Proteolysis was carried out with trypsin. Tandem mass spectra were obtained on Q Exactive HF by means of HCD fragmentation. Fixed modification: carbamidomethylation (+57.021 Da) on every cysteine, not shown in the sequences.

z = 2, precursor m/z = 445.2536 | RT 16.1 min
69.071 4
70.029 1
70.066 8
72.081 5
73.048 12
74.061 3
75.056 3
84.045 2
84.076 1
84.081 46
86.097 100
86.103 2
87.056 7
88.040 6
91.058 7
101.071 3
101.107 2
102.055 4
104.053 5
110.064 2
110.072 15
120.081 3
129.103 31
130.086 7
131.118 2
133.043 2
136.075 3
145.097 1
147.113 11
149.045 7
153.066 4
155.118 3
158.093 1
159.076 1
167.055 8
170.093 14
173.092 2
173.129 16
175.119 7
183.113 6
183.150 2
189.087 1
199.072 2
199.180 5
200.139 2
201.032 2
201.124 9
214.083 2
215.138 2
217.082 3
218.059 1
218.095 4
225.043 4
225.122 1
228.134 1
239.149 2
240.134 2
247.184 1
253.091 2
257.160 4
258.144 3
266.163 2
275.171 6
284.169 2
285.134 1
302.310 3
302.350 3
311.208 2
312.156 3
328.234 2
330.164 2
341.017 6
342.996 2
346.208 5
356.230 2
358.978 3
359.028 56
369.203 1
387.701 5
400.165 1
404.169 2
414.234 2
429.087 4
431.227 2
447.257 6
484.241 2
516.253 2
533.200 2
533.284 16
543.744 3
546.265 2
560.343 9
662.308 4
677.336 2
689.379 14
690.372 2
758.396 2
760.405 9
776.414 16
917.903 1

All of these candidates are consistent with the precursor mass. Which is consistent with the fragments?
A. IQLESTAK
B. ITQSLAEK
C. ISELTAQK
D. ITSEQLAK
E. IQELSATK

C, which is ISELTAQK.

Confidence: 99%
Marked peaks:
ion	m/z
imm. L/I	86.097
imm. K-NH3	84.081
y1-H2O	129.103
y7	776.414
a2	173.129
y6	689.379
y1	147.113
y5	560.343
b2	201.124
y1-NH3	130.086
y4	447.257
y2	275.171
b2-H2O	183.113
y3	346.208
imm. E	102.055
y2-H2O	257.160
imm. Q	101.071
y2-NH3	258.144
imm. T	74.061
b3-H2O	312.156
imm. K	101.107
imm. E-H2O	84.045
y7-H2O	758.396
b3	330.164
int(LTAQ)	414.234